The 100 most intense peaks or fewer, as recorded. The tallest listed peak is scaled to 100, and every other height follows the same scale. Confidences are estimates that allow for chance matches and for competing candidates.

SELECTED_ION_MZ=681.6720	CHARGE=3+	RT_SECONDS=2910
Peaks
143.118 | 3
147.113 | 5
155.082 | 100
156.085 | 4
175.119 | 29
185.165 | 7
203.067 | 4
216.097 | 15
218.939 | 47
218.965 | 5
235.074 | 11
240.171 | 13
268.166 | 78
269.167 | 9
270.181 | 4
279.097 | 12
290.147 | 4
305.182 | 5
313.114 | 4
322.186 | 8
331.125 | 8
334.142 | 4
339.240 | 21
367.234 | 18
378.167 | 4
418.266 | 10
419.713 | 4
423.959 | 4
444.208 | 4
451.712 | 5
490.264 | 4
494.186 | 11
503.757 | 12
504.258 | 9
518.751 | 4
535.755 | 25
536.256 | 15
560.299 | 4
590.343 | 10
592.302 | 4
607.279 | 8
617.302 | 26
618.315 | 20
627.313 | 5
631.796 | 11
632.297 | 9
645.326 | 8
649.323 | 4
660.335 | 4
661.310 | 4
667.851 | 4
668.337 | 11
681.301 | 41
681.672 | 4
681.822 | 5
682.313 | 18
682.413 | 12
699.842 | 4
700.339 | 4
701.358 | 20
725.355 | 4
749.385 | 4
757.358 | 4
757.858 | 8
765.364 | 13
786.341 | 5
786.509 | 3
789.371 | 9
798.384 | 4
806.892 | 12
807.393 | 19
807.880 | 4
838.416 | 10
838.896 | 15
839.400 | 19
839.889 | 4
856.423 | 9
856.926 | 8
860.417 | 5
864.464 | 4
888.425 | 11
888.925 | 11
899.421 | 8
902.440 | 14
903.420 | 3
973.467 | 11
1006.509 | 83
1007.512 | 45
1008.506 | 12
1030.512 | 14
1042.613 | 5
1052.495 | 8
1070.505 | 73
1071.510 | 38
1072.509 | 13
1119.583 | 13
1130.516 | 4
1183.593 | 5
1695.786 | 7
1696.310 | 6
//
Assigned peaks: 175.119: y1 +R | 290.147: y2 +D | 490.264: y4 +SI | 618.315: y5 +Q | 765.364: y6 +M[Oxidation] | 451.712: y7^2 +H | 973.467: y8 +A | 1070.505: y9 +P | 535.755: y9^2 | 1183.593: y10 +L | 592.302: y10^2 | 699.842: y12^2 +SQ | 757.358: y13^2 +D | 838.896: y14^2 +Y | 888.425: y15^2 +V | 649.323: y17^3 +GI | 155.082: b2 +PG | 268.166: b3 +I | 367.234: b4 +V | 645.326: b6 +YD | 860.417: b8 +SQ | 701.358: y6-64 | 838.416: y7-64 | 419.713: y7-64^2 | 1006.509: y9-64 | 1052.495: y9-18 | 503.757: y9-64^2 | 560.299: y10-64^2 | 667.851: y12-64^2 | 725.355: y13-64^2 | 806.892: y14-64^2 | 856.423: y15-64^2 | 627.313: b6-18 | 240.171: a3 | 339.240: a4 | 660.335: precursor-64^3 | 681.672: precursor^3 | 203.067: internal DS | 216.097: internal SQ | 270.181: internal GIV | 279.097: internal YD | 313.114: internal DSQ-18 | 331.125: internal DSQ | 378.167: internal VYD | 444.208: internal DSQL | 494.186: internal YDSQ | 156.085: b2 M+1 | 269.167: b3 M+1 | 504.258: y9-64^2 M+1 | 536.256: y9^2 M+1 | 700.339: y12^2 M+1 | 807.393: y14-64^2 M+1 | 839.400: y14^2 M+1 | 856.926: y15-64^2 M+1 | 888.925: y15^2 M+1 | 1007.512: y9-64 M+1 | 1008.506: y9-64 M+2 | 1071.510: y9 M+1 | 1072.509: y9 M+2
Shortlist:
1. PGIVYDSQLPAHM[Oxidation]QSIDR (confident, 99%)
Monoisotopic mass: 2041.9891 Da
Precursor mass error: +2.5 ppm
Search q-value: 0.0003
Residues the ladder does not order: S7-Q8, S15-I16

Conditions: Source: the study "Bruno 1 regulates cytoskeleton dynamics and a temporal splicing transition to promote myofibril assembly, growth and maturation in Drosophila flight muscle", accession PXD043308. The analysed material came from Drosophila melanogaster. Experimental condition: material: flight muscle. Digestion protease: trypsin. Tandem mass spectra were obtained on Q Exactive HF by means of HCD fragmentation.